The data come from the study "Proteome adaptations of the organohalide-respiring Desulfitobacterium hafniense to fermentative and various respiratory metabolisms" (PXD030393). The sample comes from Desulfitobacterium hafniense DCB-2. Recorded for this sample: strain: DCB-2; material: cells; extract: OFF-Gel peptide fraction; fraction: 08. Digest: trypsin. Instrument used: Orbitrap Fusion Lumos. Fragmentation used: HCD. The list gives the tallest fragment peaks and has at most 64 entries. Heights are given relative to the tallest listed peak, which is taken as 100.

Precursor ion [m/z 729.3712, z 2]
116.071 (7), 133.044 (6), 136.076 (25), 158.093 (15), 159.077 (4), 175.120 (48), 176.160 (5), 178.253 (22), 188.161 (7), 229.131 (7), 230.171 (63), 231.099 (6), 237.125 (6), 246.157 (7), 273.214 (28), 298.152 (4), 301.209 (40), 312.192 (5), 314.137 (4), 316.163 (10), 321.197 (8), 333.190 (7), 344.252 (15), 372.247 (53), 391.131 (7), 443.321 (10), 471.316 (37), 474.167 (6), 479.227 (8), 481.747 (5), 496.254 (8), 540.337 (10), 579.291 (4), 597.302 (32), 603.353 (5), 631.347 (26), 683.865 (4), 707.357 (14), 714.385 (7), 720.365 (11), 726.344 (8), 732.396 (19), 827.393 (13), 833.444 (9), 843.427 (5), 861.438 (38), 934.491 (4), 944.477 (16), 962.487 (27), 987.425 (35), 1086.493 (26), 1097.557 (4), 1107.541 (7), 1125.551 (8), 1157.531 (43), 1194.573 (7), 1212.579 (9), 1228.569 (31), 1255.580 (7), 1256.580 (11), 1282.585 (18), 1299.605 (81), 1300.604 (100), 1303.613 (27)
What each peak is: y1 +R at 175.12 | y2 +A at 246.16 | y3 +S at 333.19 | y4 +Y at 496.25 | y5 +T at 597.30 | y6 +E at 726.34 | y7 +T at 827.39 | y8 +C(+57.02) at 987.43 | y9 +V at 1086.49 | y10 +A at 1157.53 | b1 +(+229.16)-A at 301.21 | b2 +A at 372.25 | b3 +V at 471.32 | b4 +C(+57.02) at 631.35 | b5 +T at 732.40 | b6 +E at 861.44 | b7 +T at 962.49 | b8 +Y at 1125.55 | b9 +S at 1212.58 | y1-NH3 at 158.09 | y2-NH3 at 229.13 | y3-NH3 at 316.16 | y4-NH3 at 479.23 | y5-H2O at 579.29 | b5-H2O at 714.39 | b6-H2O at 843.43 | b7-H2O at 944.48 | b8-H2O at 1107.54 | b9-H2O at 1194.57 | a1 at 273.21 | a2 at 344.25 | a3 at 443.32 | a4 at 603.35 | a6 at 833.44 | a7 at 934.49 | a8 at 1097.56 | parent-H2O++ at 720.37 | int. SA at 159.08 | int. TE at 231.10 | int. C(+57.02)TE at 391.13 | immonium C(cam) at 133.04 | immonium Y at 136.08 | cleaved tag at 230.17
Call: (+229.16)-AAVC(+57.02)TETYSAR
Certainty: 0.99
Alternatives: -
PTMs: a TMT 6/10/11-plex tag on the N-terminus and carbamidomethylation on C4; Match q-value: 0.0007; From protein: Sugar-phosphate isomerase, RpiB/LacA/LacB family (Dhaf_4828, B8FZ71)